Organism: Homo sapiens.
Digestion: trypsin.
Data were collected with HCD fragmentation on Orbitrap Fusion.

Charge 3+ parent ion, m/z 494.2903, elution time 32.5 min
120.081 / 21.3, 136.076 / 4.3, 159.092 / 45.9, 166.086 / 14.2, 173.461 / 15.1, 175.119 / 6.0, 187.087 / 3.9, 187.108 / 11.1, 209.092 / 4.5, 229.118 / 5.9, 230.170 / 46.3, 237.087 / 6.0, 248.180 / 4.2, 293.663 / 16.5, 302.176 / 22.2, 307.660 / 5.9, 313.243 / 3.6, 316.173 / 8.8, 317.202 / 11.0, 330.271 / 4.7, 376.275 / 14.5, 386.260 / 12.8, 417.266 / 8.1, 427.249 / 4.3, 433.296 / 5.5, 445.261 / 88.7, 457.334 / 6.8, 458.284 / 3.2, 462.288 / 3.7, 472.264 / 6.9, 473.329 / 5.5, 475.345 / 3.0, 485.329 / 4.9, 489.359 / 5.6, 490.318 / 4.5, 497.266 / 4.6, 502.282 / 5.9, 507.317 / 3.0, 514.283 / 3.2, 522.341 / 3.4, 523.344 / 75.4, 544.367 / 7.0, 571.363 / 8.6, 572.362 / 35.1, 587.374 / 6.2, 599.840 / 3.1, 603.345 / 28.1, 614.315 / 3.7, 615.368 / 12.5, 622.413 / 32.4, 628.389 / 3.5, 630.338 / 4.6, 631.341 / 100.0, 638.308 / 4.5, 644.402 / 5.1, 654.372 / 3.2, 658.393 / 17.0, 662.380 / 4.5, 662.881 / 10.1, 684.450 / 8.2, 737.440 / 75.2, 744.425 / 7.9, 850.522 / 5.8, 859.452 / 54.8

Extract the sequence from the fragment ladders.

Precursor (3+) at m/z 494.2903: neutral mass 1479.849 Da.

y series, read from the C-terminus, beginning at water plus a proton (19.018):
y1 166.086: +147.068 = F
y2 523.344: +357.258 = K(+229.16)
y3 622.413: +99.069 = V
y4 737.440: +115.027 = D
y5 850.522: +113.082 = L/I
Subtracting the last y ion from MH+: 630.33 = an unassigned stretch

b ladder (N-terminus first), start = proton (1.007):
b1 317.202: +316.195 = S with the terminal +229.16
b2 445.261: +128.059 = Q
b3 631.341: +186.080 = W
b4 744.425: +113.084 = L/I
b5 859.452: +115.027 = D
From the final b ion to the full peptide (MH+, water subtracted): 603.39 = an unassigned stretch

(+229.16)-SQWLDVK(+229.16)F matches; calculated mass 1479.849 Da. Telling L from I takes more than these masses.

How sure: 99%
Fragment annotation: {"b3": 631.34, "b2": 445.26, "y2": 523.34, "y4": 737.44, "b5": 859.45, "tag ion": 230.17, "immonium W": 159.09, "internal DVK(+229.16)": 572.36, "y3": 622.41, "a3": 603.35, "immonium F": 120.08, "b7++": 658.39, "y1": 166.09, "b1": 317.20, "a2": 417.27, "b4": 744.43, "internal VK(+229.16)": 457.33, "internal LD": 229.12, "y5": 850.52, "b2-H2O": 427.25, "b3-NH3": 614.32}